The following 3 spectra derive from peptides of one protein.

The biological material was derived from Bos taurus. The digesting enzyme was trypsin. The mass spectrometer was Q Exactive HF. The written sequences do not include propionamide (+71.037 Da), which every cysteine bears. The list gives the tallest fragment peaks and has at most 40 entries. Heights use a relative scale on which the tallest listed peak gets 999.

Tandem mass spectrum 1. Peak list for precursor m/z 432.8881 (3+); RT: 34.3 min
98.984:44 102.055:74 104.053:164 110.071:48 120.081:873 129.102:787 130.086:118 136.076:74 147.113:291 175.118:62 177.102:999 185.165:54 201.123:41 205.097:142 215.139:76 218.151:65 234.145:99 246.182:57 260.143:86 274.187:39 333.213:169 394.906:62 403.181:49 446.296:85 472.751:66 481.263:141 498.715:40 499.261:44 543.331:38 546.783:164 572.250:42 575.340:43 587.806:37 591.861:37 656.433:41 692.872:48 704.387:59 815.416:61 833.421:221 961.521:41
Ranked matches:
1) GFMKEEEISVK: 0.99
Ion assignments: Imm-E 102.06, Imm-M 104.05, Imm-F 120.08, y1-H2O 129.10, y1-NH3 130.09, y1 147.11, a2 177.10, internal IS 201.12, b2 205.10, y4-NH3 2+ 215.14, y2 246.18, internal MK 260.14, y3 333.21, y4 446.30, y8-NH3 2+ 472.75, y8 2+ 481.26, y9 2+ 546.78, y5 575.34, y6 704.39, y7-H2O 815.42, y7 833.42, y8 961.52

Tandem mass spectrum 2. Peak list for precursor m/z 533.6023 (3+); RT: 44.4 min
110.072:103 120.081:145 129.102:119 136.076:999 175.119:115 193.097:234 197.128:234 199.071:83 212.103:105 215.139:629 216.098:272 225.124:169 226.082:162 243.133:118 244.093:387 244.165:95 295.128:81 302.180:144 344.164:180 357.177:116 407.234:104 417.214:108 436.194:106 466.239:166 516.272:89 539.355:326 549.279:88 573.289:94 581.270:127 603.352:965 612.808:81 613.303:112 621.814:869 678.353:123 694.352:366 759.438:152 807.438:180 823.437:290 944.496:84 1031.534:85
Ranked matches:
1) NEIPNSHILDQYR: 0.99
Ion assignments: Imm-H 110.07, Imm-Y 136.08, y1 175.12, internal PN 212.10, internal EI-CO 215.14, a2 216.10, internal EI-H2O 225.12, b2-H2O 226.08, internal EI 243.13, b2 244.09, b3 357.18, internal PNSH 436.19, y3 466.24, y8 2+ 516.27, internal PNSHI 549.28, y9 2+ 573.29, y4 581.27, y10-H2O 2+ 612.81, y10-NH3 2+ 613.30, y10 2+ 621.81, y11 2+ 678.35, y5 694.35, y6 807.44, y7 944.50, y8 1031.53

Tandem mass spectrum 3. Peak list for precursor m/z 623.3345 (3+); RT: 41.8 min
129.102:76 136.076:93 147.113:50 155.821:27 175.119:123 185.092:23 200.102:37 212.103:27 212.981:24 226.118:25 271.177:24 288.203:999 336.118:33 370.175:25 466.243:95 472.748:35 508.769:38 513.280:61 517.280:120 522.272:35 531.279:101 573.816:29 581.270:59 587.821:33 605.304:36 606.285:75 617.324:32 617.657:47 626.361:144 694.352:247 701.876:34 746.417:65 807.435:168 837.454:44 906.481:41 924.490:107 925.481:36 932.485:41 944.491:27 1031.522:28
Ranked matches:
1) LRNEIPNSHILDQYR: 0.90
Ion assignments: Imm-Y 136.08, y1 175.12, internal PN 212.10, y3 466.24, y7 2+ 472.75, b4 513.28, b9-H2O 2+ 522.27, b9 2+ 531.28, y4 581.27, b10 2+ 587.82, prec-H2O 3+ 617.32, prec-NH3 3+ 617.66, b5 626.36, y5 694.35, b12 2+ 701.88, y6 807.44, b7 837.45, b8-H2O 906.48, b8 924.49, y7 944.49, y8 1031.52

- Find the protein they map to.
  Cystathionine beta-synthase (CBS, A0A3Q1LSY7).

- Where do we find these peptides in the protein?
  LRNEIPNSHILDQYR (237-251), NEIPNSHILDQYR (239-251), GFMKEEEISVK (422-432).

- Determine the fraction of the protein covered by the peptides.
  The peptides include 26 of the 596 residues of the protein (4%).